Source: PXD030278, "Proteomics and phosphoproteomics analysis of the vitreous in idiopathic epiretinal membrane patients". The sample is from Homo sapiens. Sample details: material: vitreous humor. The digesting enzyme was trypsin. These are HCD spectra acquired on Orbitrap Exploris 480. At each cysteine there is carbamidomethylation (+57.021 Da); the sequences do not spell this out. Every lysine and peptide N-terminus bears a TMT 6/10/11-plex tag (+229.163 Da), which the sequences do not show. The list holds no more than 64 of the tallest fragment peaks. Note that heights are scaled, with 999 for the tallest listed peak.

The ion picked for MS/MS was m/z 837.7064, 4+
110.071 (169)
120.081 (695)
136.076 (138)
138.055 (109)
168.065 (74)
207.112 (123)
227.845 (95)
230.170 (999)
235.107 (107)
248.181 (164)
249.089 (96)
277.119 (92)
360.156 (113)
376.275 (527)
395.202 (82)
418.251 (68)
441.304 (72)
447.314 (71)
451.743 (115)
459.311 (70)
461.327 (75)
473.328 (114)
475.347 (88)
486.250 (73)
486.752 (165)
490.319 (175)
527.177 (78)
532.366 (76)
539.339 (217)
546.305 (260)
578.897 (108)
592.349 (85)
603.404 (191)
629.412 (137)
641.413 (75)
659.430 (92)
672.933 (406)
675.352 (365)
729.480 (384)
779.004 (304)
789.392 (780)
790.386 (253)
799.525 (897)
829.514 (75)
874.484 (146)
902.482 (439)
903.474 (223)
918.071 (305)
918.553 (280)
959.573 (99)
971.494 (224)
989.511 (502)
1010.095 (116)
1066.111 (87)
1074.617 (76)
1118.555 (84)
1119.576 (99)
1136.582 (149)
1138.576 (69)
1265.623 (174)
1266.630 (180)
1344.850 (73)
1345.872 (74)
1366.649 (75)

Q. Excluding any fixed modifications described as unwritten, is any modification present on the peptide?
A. Yes, report oxidation on M11.

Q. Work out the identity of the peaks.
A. 376.275 y1 +K, 490.319 y2 +N, 603.404 y3 +L, 799.525 y5 +PV, 578.897 y6++ +K, 629.412 y7++ +T, 1344.850 y8 +S, 672.933 y8++, 729.480 y9++ +L, 779.004 y10++ +V, 918.071 y12++ +YD, 418.251 b2 +TS, 546.305 b3 +Q, 675.352 b4 +E, 789.392 b5 +N, 902.482 b6 +I, 989.511 b7 +S, 1136.582 b8 +F, 1265.623 b9 +E, 1366.649 b10 +T, 971.494 b7-H2O, 1118.555 b8-H2O, 1266.630 b18-NH3++, 874.484 a6, 207.112 int(SF-CO), 235.107 int(SF), 249.089 int(TM[Oxidation]), 277.119 int(FE), 441.304 int(TK-H2O), 459.311 int(TK), 659.430 int(LSTK), 120.081 imm(F), 136.076 imm(Y), 230.170 cleaved tag

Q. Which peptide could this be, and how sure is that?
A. TSQENISFETM[Oxidation]YDVLSTKPVLNK (secure)

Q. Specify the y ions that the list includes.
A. y1, y2, y3, y5, y6, y7, y8, y9, y10 and y12.

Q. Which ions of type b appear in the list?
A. b2, b3, b4, b5, b6, b7, b8, b9 and b10.

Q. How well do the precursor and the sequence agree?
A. m/z (calc) = 837.7058; error = +0.8 ppm.